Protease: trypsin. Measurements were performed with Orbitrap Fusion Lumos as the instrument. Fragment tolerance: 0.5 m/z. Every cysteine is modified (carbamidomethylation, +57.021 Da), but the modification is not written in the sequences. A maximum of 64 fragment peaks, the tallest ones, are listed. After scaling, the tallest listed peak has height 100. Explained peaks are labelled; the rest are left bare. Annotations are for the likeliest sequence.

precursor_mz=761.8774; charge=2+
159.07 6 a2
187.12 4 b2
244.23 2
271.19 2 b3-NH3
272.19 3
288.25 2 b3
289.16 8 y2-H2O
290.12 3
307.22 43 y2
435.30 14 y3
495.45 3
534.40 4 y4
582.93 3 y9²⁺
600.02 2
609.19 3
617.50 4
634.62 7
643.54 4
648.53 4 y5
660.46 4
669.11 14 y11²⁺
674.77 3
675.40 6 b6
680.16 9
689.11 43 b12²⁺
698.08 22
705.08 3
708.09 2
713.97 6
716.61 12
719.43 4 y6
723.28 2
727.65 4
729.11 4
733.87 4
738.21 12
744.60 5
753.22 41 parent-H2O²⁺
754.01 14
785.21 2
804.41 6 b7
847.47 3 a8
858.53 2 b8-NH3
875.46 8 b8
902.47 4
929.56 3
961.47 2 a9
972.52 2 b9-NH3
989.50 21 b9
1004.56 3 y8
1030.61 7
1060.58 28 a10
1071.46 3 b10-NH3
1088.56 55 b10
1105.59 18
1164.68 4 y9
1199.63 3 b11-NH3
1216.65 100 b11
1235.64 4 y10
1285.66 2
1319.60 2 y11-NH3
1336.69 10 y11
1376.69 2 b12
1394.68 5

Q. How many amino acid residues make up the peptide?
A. 13 amino acid residues.

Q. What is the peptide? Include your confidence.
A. SVTACREANVKCK
Confidence: confident, 99%

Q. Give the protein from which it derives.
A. Synaptophysin (SYP, A0A6J0TK06), residues 174 to 186.

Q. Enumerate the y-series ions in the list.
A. y2, y3, y4, y5, y6, y8, y9, y10 and y11.

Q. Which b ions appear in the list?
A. b2, b3, b6, b7, b8, b9, b10, b11 and b12.